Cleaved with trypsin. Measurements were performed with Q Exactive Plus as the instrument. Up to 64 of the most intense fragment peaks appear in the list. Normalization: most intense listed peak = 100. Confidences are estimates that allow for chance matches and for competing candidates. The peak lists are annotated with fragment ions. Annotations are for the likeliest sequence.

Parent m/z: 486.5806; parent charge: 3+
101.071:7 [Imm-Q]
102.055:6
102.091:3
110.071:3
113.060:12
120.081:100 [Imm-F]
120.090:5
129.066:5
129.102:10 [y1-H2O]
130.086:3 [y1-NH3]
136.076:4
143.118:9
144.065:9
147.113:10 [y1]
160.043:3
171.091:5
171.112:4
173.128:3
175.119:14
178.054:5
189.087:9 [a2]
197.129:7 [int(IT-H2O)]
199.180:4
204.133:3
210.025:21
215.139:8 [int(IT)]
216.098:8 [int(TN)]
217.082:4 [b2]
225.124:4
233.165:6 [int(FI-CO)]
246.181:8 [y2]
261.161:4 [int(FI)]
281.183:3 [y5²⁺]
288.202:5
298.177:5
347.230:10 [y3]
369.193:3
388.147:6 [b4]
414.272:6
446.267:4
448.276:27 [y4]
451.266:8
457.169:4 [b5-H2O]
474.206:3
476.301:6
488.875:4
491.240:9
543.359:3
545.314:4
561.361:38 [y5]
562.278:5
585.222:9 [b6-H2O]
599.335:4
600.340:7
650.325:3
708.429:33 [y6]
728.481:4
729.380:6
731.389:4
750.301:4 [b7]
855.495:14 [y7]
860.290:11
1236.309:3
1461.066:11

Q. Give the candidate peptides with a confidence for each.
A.
- DTNGSQFFITTVK - 99%

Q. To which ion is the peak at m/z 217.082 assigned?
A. Identity of m/z 217.082: b2 - the first 2 residues (DT), charge 1+.

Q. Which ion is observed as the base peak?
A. The ion observed at m/z 120.081 is Imm-F. It represents the immonium ion of phenylalanine.

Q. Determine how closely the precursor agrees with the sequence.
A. From the calculated m/z, 486.5805, an error of +0.1 ppm follows.